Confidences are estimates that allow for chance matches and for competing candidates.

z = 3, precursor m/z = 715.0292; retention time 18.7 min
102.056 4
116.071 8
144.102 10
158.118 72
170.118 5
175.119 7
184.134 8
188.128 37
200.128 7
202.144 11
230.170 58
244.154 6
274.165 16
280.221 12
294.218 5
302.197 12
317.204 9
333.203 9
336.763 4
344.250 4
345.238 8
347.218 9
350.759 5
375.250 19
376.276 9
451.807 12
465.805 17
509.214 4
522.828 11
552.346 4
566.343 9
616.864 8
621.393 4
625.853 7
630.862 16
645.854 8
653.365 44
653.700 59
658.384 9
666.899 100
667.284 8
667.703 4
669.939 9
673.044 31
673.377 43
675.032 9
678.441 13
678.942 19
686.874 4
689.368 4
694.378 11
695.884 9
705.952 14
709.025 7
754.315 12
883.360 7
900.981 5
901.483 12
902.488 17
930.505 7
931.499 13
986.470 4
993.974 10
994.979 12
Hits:
  [+229.1629]-K[+229.1629]LTENSEESSASC[+57.0215]SR: probable
Modifications: a TMT 6/10/11-plex tag on the N-terminus, a TMT 6/10/11-plex tag on K1 and carbamidomethylation on C13; Elemental formula: C80[13C]8H149N23[15N]2O34S; Theoretical neutral mass: 2142.0629 Da; Explained intensity: 18%; Cleavages seen: 10 of 14; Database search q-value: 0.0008; Protein: CWF19-like protein 2 (Cwf19l2, Q8BG79); Protein's organism: Mus musculus; Precursor neutral mass: 2142.066 Da; Stretches of unproven order: T3-E4, S10-A11, S12-S14
Peak assignments:
230.170  tag ion
465.805  b4^2
630.862  b7^2
754.315  y7
522.828  b5^2
566.343  b6^2
667.284  y6
709.025  parent-18^3
175.119  y1
883.360  y8
294.218  b1^2
350.759  b2^2
509.214  y4
102.056  imm. E
686.874  b8-17^2

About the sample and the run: The sample material stems from Mus musculus. Proteome profiling of tibialis anterior muscle from wild-type C57BL/6 mice and two dystrophin-deficient Duchenne muscular dystrophy models (mdx and mdx52) at three ages, with three mice per group. Each age was analysed as one TMT10 set containing all three genotypes, then fractionated by peptide isoelectric focusing. The sample: strain: C57BL/6 background; material: tibialis anterior muscle; health: mixed: healthy and Duchenne muscular dystrophy models; time: 16 weeks of age; multiplexed genotypes: wild type, mdx, mdx52 (3 mice each); fraction: IEF fraction 71. Proteolytic enzyme: trypsin. The fragmentation method was HCD, and the measurements were made on Q Exactive.